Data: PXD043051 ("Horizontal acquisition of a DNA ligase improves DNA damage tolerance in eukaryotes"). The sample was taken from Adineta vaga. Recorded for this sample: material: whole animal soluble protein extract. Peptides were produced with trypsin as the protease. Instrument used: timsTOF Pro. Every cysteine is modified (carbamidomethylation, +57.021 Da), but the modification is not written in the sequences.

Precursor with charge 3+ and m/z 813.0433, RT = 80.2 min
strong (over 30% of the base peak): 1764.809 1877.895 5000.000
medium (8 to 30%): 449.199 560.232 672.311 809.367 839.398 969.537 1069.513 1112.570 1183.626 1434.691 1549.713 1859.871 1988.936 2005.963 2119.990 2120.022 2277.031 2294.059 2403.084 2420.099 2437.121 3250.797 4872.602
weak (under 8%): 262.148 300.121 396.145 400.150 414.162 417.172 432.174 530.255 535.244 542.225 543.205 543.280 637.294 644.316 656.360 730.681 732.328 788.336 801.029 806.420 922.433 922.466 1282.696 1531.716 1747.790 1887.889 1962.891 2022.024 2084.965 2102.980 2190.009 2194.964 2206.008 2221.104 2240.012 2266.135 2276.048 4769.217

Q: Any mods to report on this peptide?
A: Yes, modified as follows: acetylation on the N-terminus.

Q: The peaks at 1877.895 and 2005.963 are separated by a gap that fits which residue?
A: The match is glutamine (Q): gap 128.068, residue mass 128.059.

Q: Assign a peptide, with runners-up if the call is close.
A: [Acetyl]-TSSNQLSQDFAFFIHHSADSR
Reliability: 99%

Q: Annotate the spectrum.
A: 262.148 y2 +SR; 535.244 y5 +SAD; 672.311 y6 +H; 809.367 y7 +H; 922.433 y8 +I; 1069.513 y9 +F; 644.316 y11^2+ +AF; 1434.691 y12 +F; 1549.713 y13 +D; 839.398 y14^2+ +Q; 1764.809 y15 +S; 1877.895 y16 +L; 2005.963 y17 +Q; 2119.990 y18 +N; 2294.059 y20 +SS; 432.174 b4; 560.232 b5 +Q; 1531.716 y13-H2O; 1859.871 y16-H2O; 1988.936 y17-NH3; 2102.980 y18-NH3; 2190.009 y19-NH3; 2276.048 y20-H2O; 2277.031 y20-NH3; 300.121 b3-H2O; 414.162 b4-H2O; 542.225 b5-H2O; 543.205 b5-NH3; 1747.790 b15-H2O; 2437.121 prec; 417.172 internal SSNQ
Looks chimeric with: TGAIVDVPIGDELLGR (2+), giving 656.360 b7; 969.537 y9; 1183.626 y11; 1282.696 y12